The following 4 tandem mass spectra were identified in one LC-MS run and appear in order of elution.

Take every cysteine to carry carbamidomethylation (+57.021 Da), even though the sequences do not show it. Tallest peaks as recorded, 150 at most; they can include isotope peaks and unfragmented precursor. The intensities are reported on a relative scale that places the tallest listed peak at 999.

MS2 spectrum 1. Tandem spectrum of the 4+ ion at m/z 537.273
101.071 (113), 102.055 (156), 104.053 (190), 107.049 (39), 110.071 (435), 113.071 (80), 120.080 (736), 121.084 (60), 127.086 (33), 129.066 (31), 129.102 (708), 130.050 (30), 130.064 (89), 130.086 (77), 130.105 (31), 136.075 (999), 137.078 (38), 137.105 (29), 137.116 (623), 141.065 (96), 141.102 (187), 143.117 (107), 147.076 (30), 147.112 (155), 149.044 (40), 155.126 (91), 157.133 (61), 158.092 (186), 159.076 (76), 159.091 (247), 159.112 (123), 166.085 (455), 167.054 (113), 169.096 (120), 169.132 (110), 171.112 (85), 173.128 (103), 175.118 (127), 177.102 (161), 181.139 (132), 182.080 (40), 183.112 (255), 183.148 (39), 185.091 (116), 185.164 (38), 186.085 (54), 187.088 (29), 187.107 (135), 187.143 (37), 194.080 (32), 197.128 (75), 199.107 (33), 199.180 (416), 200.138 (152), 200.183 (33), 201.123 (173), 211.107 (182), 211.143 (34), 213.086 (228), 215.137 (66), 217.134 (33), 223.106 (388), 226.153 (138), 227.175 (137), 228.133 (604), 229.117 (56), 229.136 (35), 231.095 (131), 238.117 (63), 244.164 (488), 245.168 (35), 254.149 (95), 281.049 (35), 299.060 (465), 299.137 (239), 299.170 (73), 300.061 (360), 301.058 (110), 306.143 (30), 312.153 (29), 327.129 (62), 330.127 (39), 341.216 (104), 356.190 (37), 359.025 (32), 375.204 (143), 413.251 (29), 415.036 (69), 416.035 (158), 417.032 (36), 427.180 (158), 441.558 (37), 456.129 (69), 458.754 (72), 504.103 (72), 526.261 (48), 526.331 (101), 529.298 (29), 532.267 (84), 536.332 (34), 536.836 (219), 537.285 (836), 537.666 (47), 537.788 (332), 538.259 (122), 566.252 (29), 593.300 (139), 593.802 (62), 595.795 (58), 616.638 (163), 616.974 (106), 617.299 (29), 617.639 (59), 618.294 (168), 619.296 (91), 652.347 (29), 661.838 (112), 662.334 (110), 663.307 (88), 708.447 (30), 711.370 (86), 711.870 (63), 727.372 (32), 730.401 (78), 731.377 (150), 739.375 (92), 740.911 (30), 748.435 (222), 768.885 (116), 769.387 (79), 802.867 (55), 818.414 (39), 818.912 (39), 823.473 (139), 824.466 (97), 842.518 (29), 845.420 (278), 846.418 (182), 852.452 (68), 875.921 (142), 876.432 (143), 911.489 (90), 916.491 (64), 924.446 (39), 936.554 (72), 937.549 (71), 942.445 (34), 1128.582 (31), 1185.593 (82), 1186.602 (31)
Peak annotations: 104.053 [Imm-M], 110.071 [Imm-H], 129.102 [y1-H2O], 130.086 [y1-NH3], 147.112 [y1], 159.091 [Imm-W], 200.138 [a2], 211.107 [b2-NH3], 226.153 [y2-H2O], 228.133 [b2], 229.136 [b2 M+1], 244.164 [y2], 245.168 [y2 M+1], 299.170 [b3], 312.153 [int PDV], 330.127 [int DVD], 375.204 [y3], 427.180 [int PDVD], 441.558 [y11³⁺], 458.754 [y7²⁺], 593.300 [y10²⁺], 593.802 [y10²⁺ M+1], 616.638 [y16³⁺], 616.974 [y16³⁺ M+1], 661.838 [y11²⁺], 662.334 [y11²⁺ M+1], 663.307 [int PDVDVH], 711.370 [y12²⁺], 711.870 [y12²⁺ M+1], 768.885 [y13²⁺], 769.387 [y13²⁺ M+1], 818.414 [y14²⁺], 818.912 [y14²⁺ M+1], 875.921 [y15²⁺], 916.491 [y7], 924.446 [y16²⁺], 1128.582 [y9], 1185.593 [y10], 1186.602 [y10 M+1]
First choice: LNAPDVDVHGPDWNLKMPK
ID confidence: secure, 99%
Next best: none
Molecular formula: C96H148N26O28S
Calculated monoisotopic mass: 2145.0677 Da

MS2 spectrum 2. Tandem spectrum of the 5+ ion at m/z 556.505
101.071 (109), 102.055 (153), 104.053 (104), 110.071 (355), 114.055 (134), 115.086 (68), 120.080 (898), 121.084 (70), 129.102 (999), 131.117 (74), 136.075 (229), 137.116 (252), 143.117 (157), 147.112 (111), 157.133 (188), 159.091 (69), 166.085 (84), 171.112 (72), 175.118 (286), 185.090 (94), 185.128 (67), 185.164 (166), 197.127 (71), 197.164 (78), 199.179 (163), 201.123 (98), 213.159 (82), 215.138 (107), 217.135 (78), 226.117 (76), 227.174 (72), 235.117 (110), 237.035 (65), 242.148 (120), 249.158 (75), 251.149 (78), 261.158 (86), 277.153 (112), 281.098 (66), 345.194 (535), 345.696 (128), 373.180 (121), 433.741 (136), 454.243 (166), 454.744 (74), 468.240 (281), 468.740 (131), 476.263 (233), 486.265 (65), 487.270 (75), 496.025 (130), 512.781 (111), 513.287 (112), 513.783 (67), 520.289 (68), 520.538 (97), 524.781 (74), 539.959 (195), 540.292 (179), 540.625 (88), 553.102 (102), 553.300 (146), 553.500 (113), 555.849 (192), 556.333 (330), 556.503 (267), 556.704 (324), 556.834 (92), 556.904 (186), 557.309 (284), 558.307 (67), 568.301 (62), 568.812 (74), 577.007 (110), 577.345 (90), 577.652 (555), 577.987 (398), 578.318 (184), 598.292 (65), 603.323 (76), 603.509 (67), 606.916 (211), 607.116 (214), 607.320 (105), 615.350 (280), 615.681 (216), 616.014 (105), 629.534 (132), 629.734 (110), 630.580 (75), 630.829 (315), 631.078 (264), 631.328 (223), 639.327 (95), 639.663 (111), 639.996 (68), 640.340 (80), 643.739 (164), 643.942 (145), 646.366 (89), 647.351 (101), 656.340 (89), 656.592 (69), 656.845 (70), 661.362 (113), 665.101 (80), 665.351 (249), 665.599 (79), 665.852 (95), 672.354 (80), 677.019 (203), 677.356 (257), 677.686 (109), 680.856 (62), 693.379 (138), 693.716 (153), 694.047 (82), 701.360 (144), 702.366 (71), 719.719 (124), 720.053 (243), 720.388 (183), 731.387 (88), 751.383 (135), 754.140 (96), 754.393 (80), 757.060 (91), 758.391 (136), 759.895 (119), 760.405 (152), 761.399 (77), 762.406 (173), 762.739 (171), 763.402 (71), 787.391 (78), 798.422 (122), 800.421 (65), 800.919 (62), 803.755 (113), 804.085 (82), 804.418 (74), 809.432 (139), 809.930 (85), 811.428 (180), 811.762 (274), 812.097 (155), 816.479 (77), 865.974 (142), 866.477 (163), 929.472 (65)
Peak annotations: 101.071 [Imm-Q], 102.055 [Imm-E], 104.053 [Imm-M], 110.071 [Imm-H], 120.080 [Imm-F], 121.084 [Imm-F M+1], 175.118 [y1], 251.149 [b4²⁺], 345.194 [y5²⁺], 345.696 [y5²⁺ M+1], 454.243 [y11³⁺], 468.240 [b8²⁺], 468.740 [b8²⁺ M+1], 524.781 [b9²⁺], 539.959 [y14³⁺], 540.292 [y14³⁺ M+1], 540.625 [y14³⁺ M+2], 553.102 [precursor-NH3⁵⁺], 553.300 [precursor-NH3⁵⁺ M+1], 553.500 [precursor-NH3⁵⁺ M+2], 556.503 [precursor⁵⁺], 556.704 [precursor⁵⁺ M+1], 556.904 [precursor⁵⁺ M+2], 577.652 [y15³⁺], 577.987 [y15³⁺ M+1], 578.318 [y15³⁺ M+2], 615.350 [y16³⁺], 615.681 [y16³⁺ M+1], 616.014 [y16³⁺ M+2], 672.354 [y5-NH3], 680.856 [y11²⁺], 693.379 [y18³⁺], 693.716 [y18³⁺ M+1], 694.047 [y18³⁺ M+2], 701.360 [b6], 702.366 [b6 M+1], 731.387 [y12²⁺], 751.383 [y13-NH3²⁺], 759.895 [y13²⁺], 787.391 [y6-NH3], 798.422 [b7], 800.421 [y14-H2O²⁺], 800.919 [y14-H2O²⁺ M+1], 803.755 [y21³⁺], 804.085 [y21³⁺ M+1], 804.418 [y21³⁺ M+2], 809.432 [y14²⁺], 809.930 [y14²⁺ M+1], 865.974 [y15²⁺], 866.477 [y15²⁺ M+1]
First choice: KLQMEAPHIIVGTPGRVFDMLNRR
ID confidence: secure, 99%
Next best: none
Molecular formula: C122H204N38O32S2
Calculated monoisotopic mass: 2777.4945 Da

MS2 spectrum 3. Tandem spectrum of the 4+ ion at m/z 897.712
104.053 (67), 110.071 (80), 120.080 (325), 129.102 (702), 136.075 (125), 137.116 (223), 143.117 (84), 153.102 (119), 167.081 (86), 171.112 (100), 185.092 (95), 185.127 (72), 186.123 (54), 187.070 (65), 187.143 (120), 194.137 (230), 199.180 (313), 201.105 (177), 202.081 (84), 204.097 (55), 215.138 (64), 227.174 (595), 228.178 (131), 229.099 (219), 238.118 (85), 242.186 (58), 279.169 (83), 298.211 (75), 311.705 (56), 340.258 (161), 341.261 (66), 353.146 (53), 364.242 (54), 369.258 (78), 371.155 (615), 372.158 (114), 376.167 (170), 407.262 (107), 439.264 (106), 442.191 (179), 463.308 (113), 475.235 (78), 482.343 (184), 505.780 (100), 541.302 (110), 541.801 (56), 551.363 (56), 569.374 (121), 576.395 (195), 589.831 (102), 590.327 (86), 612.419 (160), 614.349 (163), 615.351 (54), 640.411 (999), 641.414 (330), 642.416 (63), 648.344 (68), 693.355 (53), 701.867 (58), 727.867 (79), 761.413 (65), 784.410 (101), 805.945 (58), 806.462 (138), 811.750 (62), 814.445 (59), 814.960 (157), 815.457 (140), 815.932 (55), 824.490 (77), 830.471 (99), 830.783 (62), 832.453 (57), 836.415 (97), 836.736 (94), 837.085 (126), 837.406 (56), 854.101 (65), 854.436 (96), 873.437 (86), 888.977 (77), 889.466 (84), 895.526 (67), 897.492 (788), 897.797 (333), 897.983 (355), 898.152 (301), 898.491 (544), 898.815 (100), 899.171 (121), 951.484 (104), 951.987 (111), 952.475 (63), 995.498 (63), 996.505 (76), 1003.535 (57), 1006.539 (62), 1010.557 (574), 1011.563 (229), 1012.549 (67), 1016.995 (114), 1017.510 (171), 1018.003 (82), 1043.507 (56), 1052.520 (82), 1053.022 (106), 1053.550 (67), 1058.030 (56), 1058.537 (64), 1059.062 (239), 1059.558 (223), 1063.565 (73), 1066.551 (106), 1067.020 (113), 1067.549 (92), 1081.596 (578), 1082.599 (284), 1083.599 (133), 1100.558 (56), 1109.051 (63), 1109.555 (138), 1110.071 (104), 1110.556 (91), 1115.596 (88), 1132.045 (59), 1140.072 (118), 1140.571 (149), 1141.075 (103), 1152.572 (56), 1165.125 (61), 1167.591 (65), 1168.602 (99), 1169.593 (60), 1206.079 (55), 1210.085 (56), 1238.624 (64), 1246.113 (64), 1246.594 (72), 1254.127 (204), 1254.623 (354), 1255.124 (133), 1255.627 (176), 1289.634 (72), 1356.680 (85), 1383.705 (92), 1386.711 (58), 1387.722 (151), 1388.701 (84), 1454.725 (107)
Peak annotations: 104.053 [Imm-M], 110.071 [Imm-H], 120.080 [b2-NH3²⁺], 136.075 [Imm-Y], 187.070 [y2-NH3], 204.097 [y2], 311.705 [b6-H2O²⁺], 369.258 [b3], 371.155 [int PSAD], 372.158 [int PSAD M+1], 376.167 [int PMF], 439.264 [b9-H2O²⁺], 442.191 [int PSADA], 475.235 [int PMFV], 482.343 [b4], 505.780 [b10²⁺], 541.302 [b11²⁺], 541.801 [b11²⁺ M+1], 551.363 [b5-H2O], 569.374 [b5], 589.831 [b12²⁺], 590.327 [b12²⁺ M+1], 612.419 [a6], 640.411 [b6], 641.414 [b6 M+1], 642.416 [b6 M+2], 784.410 [b22³⁺], 824.490 [b8], 836.415 [y22³⁺], 873.437 [y15²⁺], 895.526 [b9], 951.484 [y17²⁺], 951.987 [y17²⁺ M+1], 1010.557 [b10], 1011.563 [b10 M+1], 1016.995 [y18²⁺], 1058.030 [y19-NH3²⁺], 1058.537 [y19-NH3²⁺ M+1], 1066.551 [y19²⁺], 1081.596 [b11], 1082.599 [b11 M+1], 1083.599 [b11 M+2], 1140.072 [y20²⁺], 1140.571 [y20²⁺ M+1], 1141.075 [y20²⁺ M+2], 1167.591 [b22-NH3²⁺], 1254.127 [y22²⁺], 1254.623 [y22²⁺ M+1], 1255.124 [y22²⁺ M+2], 1255.627 [y22²⁺ M+3], 1289.634 [y23²⁺]
First choice: RVIISAPSADAPMFVMGVNHEKYDNSLKIISNA
ID confidence: probable, 90%
Next best: none
Molecular formula: C158H255N43O48S2
Calculated monoisotopic mass: 3586.8276 Da

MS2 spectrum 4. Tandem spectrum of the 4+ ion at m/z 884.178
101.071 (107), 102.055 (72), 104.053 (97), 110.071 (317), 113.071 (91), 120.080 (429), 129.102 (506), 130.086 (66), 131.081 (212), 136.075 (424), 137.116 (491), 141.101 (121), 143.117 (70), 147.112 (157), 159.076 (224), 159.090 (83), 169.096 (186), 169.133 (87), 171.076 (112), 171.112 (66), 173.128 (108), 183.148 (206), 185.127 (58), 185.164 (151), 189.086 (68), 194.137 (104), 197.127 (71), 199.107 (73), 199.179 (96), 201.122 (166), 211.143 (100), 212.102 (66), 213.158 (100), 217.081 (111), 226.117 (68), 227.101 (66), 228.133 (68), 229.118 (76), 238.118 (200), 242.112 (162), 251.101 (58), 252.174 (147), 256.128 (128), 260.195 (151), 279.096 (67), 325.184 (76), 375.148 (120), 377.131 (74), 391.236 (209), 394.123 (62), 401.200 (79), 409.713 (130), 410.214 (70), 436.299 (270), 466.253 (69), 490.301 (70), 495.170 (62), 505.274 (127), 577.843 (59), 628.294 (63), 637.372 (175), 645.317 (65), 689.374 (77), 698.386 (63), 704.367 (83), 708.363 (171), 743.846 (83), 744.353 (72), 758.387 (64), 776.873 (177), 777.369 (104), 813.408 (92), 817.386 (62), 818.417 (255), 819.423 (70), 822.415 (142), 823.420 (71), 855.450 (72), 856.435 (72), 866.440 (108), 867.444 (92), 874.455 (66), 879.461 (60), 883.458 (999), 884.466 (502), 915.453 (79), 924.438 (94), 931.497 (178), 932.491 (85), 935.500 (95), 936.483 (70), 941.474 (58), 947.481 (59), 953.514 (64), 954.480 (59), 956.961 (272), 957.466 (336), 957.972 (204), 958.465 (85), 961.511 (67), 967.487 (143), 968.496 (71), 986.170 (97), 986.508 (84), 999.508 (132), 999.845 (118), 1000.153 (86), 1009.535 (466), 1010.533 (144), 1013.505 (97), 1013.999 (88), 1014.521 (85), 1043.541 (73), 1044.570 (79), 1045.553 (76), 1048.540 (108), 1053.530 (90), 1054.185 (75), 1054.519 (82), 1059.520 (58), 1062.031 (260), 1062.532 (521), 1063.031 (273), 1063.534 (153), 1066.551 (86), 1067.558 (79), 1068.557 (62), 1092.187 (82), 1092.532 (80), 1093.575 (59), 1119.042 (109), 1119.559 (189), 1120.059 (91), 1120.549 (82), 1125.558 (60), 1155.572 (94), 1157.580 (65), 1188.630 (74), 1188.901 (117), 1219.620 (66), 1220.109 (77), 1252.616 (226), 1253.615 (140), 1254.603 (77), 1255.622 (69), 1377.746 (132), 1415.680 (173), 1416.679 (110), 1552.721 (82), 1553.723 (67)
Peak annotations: 102.055 [Imm-E], 104.053 [Imm-M], 110.071 [Imm-H], 120.080 [Imm-F], 129.102 [y1-H2O], 130.086 [y1-NH3], 131.081 [a2], 136.075 [Imm-Y], 147.112 [y1], 159.076 [b2], 228.133 [int LGG], 242.112 [b3-H2O], 260.195 [y2], 325.184 [int INP], 375.148 [b4], 391.236 [y3], 394.123 [int DYD], 490.301 [y4], 495.170 [int TDYD], 637.372 [y5], 776.873 [y13²⁺], 777.369 [y13²⁺ M+1], 866.440 [y7], 867.444 [y7 M+1], 956.961 [y17²⁺], 957.466 [y17²⁺ M+1], 957.972 [y17²⁺ M+2], 967.487 [y8], 968.496 [y8 M+1], 1013.505 [y18²⁺], 1013.999 [y18²⁺ M+1], 1048.540 [y9-H2O], 1062.031 [y19²⁺], 1062.532 [y19²⁺ M+1], 1063.031 [y19²⁺ M+2], 1063.534 [y19²⁺ M+3], 1066.551 [y9], 1067.558 [y9 M+1], 1068.557 [y9 M+2], 1119.042 [y20²⁺], 1252.616 [y11], 1253.615 [y11 M+1], 1415.680 [y12], 1416.679 [y12 M+1]
First choice: ASTDYDLSDKSINPLGGFVHYGEVTNDFVMLK as its M+1 isotope
ID confidence: probable, 85%
Next best: none
Molecular formula: C158H238N38O52S
Calculated monoisotopic mass: 3531.6868 Da

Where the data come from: Sample from Homo sapiens. The fragments were produced by HCD.